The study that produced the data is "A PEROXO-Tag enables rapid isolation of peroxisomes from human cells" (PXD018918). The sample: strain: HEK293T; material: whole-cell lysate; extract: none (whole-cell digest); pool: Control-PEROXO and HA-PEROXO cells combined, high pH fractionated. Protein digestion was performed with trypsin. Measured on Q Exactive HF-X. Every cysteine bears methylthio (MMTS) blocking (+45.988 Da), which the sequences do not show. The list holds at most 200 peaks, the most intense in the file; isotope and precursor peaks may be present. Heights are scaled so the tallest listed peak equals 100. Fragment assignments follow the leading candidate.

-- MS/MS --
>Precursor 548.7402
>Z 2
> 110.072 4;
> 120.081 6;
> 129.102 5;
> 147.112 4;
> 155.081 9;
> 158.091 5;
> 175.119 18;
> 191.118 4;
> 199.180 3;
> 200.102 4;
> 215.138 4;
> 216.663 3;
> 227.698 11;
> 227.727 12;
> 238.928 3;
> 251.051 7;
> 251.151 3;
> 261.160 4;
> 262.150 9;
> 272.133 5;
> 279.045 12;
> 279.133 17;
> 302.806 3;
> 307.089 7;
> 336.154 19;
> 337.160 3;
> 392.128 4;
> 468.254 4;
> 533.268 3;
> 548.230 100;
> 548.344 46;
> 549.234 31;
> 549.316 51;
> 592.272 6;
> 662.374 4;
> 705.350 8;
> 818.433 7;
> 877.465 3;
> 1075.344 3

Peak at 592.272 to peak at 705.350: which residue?
Gap 113.078: leucine or isoleucine (L/I), residue mass 113.084.

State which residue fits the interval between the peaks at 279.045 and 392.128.
The gap equals 113.083 and corresponds to leucine or isoleucine (L/I), which has a residue mass of 113.084.

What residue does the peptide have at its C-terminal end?
R, arginine.

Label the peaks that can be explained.
y1 = 175.119, y2 = 262.150, y5 = 592.272, y6 = 705.350, y7 = 818.433, b2 = 279.045, b3 = 392.128, y1-NH3 = 158.091, a2 = 251.051

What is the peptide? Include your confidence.
CEILQSDSR [0.98]

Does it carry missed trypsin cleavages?
Zero missed sites.

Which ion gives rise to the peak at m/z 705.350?
The m/z 705.350 peak is y6, meaning the last 6 residues (LQSDSR), charge 1+.